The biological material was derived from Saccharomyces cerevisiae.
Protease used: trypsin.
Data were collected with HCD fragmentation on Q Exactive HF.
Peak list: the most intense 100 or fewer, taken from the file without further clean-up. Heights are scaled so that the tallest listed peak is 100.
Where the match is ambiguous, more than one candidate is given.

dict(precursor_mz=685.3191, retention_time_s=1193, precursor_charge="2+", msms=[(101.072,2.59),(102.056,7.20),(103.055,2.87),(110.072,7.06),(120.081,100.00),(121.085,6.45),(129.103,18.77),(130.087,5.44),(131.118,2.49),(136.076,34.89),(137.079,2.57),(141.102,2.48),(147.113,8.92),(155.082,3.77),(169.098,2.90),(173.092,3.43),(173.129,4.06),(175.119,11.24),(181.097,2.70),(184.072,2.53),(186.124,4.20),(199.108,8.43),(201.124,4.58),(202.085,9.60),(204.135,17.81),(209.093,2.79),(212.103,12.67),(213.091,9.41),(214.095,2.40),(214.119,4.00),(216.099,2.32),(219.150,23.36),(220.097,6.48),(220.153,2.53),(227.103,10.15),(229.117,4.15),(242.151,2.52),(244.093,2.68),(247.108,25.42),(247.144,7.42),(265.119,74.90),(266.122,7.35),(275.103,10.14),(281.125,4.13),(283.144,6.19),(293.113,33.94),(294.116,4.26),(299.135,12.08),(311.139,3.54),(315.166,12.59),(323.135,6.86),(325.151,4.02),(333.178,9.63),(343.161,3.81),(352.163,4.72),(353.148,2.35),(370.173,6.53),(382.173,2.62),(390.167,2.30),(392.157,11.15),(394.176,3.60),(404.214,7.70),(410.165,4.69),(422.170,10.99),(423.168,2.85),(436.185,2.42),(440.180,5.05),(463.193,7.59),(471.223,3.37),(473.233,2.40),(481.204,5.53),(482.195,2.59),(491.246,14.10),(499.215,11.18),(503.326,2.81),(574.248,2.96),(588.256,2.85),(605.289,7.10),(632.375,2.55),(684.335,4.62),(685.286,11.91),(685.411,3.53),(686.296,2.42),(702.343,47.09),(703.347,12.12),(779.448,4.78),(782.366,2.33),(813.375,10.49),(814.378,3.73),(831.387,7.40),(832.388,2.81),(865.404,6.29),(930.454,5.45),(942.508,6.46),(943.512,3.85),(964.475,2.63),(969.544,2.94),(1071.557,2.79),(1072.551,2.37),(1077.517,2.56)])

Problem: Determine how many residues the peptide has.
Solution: The peptide has 12 residues.

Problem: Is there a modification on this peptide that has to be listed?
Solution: Nope.

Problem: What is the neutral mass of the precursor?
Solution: 1368.624 Da, obtained as 2 × (m/z − 1.00728).

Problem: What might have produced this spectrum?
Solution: EYFVEPNSAEGK
Posterior probability: 0.99
Close rivals: n/a

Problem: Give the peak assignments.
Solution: 147.113 -> y1; 204.135 -> y2; 333.178 -> y3; 404.214 -> y4; 491.246 -> y5; 605.289 -> y6; 702.343 -> y7; 831.387 -> y8; 930.454 -> y9; 1077.517 -> y10; 293.113 -> b2; 440.180 -> b3; 129.103 -> y1-H2O; 130.087 -> y1-NH3; 186.124 -> y2-H2O; 315.166 -> y3-H2O; 473.233 -> y5-H2O; 343.161 -> y7-NH3 2+; 813.375 -> y8-H2O; 275.103 -> b2-H2O; 422.170 -> b3-H2O; 102.056 -> a1; 265.119 -> a2; 199.108 -> internal EP-CO; 201.124 -> internal VE-CO; 209.093 -> internal EP-H2O; 212.103 -> internal PN; 219.150 -> internal FV-CO; 227.103 -> internal EP; 229.117 -> internal VE; 247.144 -> internal FV; 281.125 -> internal PNS-H2O; 283.144 -> internal YF-CO; 299.135 -> internal PNS; 311.139 -> internal YF; 370.173 -> internal PNSA; 499.215 -> internal PNSAE; 120.081 -> F immonium; 136.076 -> Y immonium; 121.085 -> F immonium iso1; 137.079 -> Y immonium iso1; 220.153 -> internal FV-CO iso1; 266.122 -> a2 iso1; 294.116 -> b2 iso1; 703.347 -> y7 iso1; 814.378 -> y8-H2O iso1; 832.388 -> y8 iso1

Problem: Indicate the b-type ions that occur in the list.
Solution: b2 and b3.

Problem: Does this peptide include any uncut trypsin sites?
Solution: No.

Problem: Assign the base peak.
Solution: The peak at m/z 120.081 belongs to F immonium, i.e. the immonium ion of phenylalanine.

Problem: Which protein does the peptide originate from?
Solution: L-2-aminoadipate reductase (LYS2, P07702), residues 957 to 968.